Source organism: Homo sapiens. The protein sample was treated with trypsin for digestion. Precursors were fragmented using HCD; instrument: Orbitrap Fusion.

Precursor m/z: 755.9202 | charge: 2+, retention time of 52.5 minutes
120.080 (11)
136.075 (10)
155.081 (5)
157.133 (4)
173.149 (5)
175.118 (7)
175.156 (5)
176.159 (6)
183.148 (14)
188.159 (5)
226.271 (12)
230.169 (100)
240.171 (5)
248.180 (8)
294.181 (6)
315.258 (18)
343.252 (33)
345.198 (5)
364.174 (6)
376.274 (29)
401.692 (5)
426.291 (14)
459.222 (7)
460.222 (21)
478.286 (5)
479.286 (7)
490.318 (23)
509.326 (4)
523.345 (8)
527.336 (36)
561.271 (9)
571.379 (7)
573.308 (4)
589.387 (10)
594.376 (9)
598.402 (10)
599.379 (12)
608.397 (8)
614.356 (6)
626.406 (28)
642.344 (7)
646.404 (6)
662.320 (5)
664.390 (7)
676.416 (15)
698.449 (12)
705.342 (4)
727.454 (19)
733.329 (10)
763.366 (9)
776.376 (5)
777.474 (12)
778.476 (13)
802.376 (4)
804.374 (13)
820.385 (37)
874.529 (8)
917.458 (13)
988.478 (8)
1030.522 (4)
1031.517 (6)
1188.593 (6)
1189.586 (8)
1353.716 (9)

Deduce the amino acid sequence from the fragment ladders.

Charge 2+ and m/z 755.9202 put the neutral mass of the precursor at 1509.826 Da.

y-ion series, C-terminus onward, starting at 19.018 (water plus a proton):
y1 376.274: +357.256 = K(+229.16)
y2 523.345: +147.071 = F
y3 594.376: +71.031 = A
Taking the last y ion from MH+ leaves 916.46 = a stretch of undetermined residues

Series: b; read from: N-terminus; start: a proton (1.007):
b1 345.198: +344.191 = D with the terminal +229.16
b2 460.222: +115.024 = D
b3 573.308: +113.086 = L/I
b4 733.329: +160.021 = C(+57.02)
b5 804.374: +71.045 = A
b6 917.458: +113.084 = L/I
b7 988.478: +71.020 = A
The last b ion falls 504.34 short of MH+ minus water, which corresponds to a gap (could be F + K(+229.16), in either order)

The matched peptide is [+229.1629]-DDLC[+57.0215]ALAFK[+229.1629], calculated mass 1509.827 Da. Caveat: nothing in these steps tells L from I.

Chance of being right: 0.99
Interpreted peaks: 120.080 -> immonium F, 230.169 -> tag ion, 345.198 -> b1+, 376.274 -> y1+, 460.222 -> b2+, 523.345 -> y2+, 573.308 -> b3+, 594.376 -> y3+, 705.342 -> a4+, 733.329 -> b4+, 776.376 -> a5+, 804.374 -> b5+, 917.458 -> b6+, 988.478 -> b7+